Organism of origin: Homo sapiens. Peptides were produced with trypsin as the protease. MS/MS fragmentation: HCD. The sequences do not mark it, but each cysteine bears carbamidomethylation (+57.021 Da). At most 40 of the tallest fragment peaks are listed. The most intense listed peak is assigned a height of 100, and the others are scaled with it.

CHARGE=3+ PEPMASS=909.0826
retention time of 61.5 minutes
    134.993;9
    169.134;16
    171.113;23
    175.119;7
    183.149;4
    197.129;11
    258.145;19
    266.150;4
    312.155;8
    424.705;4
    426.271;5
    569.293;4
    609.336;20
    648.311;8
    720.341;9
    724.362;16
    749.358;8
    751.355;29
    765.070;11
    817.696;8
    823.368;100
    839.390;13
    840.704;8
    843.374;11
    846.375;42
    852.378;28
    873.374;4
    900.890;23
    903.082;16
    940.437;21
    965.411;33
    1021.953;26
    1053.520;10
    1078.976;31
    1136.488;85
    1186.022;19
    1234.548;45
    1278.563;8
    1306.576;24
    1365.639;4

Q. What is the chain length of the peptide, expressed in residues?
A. The peptide has 24 residues.

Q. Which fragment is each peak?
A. 175.12 y1 +R | 609.34 y5 | 724.36 y6 +D | 839.39 y7 +D | 940.44 y8 +T | 1053.52 y9 +L | 720.34 y12(2+) +RDD | 843.37 y14(2+) +MD | 900.89 y15(2+) +D | 965.41 y16(2+) +E | 1021.95 y17(2+) +L | 1078.98 y18(2+) +N | 1136.49 y19(2+) +D | 1186.02 y20(2+) +V | 1234.55 y21(2+) +P | 823.37 y21(3+) | 852.38 y22(3+) +S | 1306.58 y23(2+) +G | 171.11 b2 +LG | 258.15 b3 +S | 569.29 b6 +PVD | 903.08 precursor-18(3+) | 169.13 int PV-28 | 197.13 int PV | 312.16 int PVD

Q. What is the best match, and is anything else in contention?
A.
1. LGSPVDNLEDMDRDDLTDDSVFTR, probability 99%